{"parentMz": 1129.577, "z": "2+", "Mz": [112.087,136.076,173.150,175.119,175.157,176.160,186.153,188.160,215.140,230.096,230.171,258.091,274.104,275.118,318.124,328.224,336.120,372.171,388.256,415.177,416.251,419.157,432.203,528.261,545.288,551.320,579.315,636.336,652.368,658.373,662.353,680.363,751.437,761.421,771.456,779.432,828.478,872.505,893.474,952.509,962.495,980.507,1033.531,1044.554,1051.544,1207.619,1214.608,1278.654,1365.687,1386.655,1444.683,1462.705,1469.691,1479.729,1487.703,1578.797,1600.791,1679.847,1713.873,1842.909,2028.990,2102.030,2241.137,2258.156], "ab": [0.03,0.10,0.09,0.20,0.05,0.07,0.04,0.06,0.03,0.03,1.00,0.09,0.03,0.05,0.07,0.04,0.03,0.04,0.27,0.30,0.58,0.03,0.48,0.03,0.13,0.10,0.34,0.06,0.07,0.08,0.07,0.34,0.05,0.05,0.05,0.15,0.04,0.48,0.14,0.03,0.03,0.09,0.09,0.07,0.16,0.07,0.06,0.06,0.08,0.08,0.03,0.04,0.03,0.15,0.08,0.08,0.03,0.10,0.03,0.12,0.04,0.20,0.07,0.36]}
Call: [+229.1629]-WYTVNSAYGDTIIIPC[+57.0215]R
Conf.: secure
Modified residues: a TMT 6/10/11-plex tag on the N-terminus and carbamidomethylation on C16
Formula: C100[13C]4H157N24[15N]O29S
Calculated monoisotopic mass: 2257.1404 Da
Bond coverage: 14 of 16
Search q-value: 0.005
Protein: CD166 antigen (ALCAM, Q13740)
Protein positions: 28-44
Protein's organism: Homo sapiens
Precursor neutral mass: 2257.139 Da
Ions assigned: 112.087 -> imm(R-NH3), 136.076 -> imm(Y), 175.119 -> y1, 215.140 -> internal TI, 230.096 -> internal PC[+57.0215]-CO, 230.171 -> cleaved tag, 258.091 -> internal PC[+57.0215], 274.104 -> internal GDT, 318.124 -> y2-NH3, 328.224 -> internal TII, 336.120 -> internal YGD, 388.256 -> a1, 415.177 -> y3-NH3, 416.251 -> b1, 432.203 -> y3, 528.261 -> y4-NH3, 545.288 -> y4, 551.320 -> a2, 579.315 -> b2, 652.368 -> a3, 658.373 -> y5, 662.353 -> b3-H2O, 680.363 -> b3, 751.437 -> a4, 761.421 -> b4-H2O, 771.456 -> y6, 779.432 -> b4, 872.505 -> y7, 893.474 -> b5, 952.509 -> a6, 962.495 -> b6-H2O, 980.507 -> b6, 1033.531 -> b7-H2O, 1044.554 -> y9, 1051.544 -> b7, 1207.619 -> y10, 1214.608 -> b8, 1278.654 -> y11, 1365.687 -> y12, 1386.655 -> b10, 1462.705 -> y13-NH3, 1469.691 -> b11-H2O, 1479.729 -> y13, 1487.703 -> b11, 1578.797 -> y14, 1600.791 -> b12, 1679.847 -> y15, 1713.873 -> b13, 1842.909 -> y16, 2258.156 -> parent

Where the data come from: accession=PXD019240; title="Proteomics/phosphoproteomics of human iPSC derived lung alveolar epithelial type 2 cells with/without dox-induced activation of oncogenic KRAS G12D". The sample was obtained from Homo sapiens. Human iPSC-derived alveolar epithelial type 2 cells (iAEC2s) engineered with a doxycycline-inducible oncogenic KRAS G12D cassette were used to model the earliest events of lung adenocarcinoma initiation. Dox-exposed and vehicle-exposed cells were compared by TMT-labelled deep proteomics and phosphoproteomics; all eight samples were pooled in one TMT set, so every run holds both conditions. Experimental condition: strain: iPSC line with NKX2-1 GFP and SFTPC tdTomato reporters; material: iPSC-derived alveolar epithelial type 2 cells; genotype: doxycycline-inducible KRAS G12D in AAVS1; extract: whole proteome; tmt mix: doxycycline vs vehicle. The sample was digested using trypsin. Acquisition was done on Q Exactive HF-X. Fragments with a clear isotope pattern were recalculated as singly charged ions.